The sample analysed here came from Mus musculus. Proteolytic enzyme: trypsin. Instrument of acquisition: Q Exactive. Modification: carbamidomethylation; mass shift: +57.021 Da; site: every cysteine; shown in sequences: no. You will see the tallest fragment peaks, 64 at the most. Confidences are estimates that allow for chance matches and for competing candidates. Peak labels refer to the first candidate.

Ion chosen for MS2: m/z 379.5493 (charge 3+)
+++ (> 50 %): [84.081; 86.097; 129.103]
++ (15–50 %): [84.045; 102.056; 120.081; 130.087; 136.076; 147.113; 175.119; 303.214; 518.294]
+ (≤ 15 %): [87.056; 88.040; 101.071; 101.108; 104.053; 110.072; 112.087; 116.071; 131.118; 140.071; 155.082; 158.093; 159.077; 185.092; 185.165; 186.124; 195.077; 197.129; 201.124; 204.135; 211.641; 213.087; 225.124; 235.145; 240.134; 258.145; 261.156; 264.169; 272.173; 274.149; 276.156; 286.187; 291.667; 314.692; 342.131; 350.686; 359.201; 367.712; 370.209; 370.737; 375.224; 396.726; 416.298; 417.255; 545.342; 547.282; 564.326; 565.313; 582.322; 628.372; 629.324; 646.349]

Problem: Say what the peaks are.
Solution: y1 = 147.113 | y2 = 276.156 | y3 = 375.224 | b2++ = 129.103 | y1-NH3 = 130.087 | y2-H2O = 258.145 | b5-NH3 = 582.322 | b5-NH3++ = 291.667 | a1 = 101.108 | imm(E-H2O) = 84.045 | imm(K-NH3) = 84.081 | imm(L/I) = 86.097 | imm(N) = 87.056 | imm(D) = 88.040 | imm(E) = 102.056 | imm(Y) = 136.076

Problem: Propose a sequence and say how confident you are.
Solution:
  KKINDYVEK, 98%

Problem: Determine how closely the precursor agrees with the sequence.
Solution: Using the theoretical m/z of 379.5485, one obtains an error of +2.1 ppm.

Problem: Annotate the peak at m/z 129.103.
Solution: That's b2++ at m/z 129.103, in other words the first 2 residues (KK), charge 2+.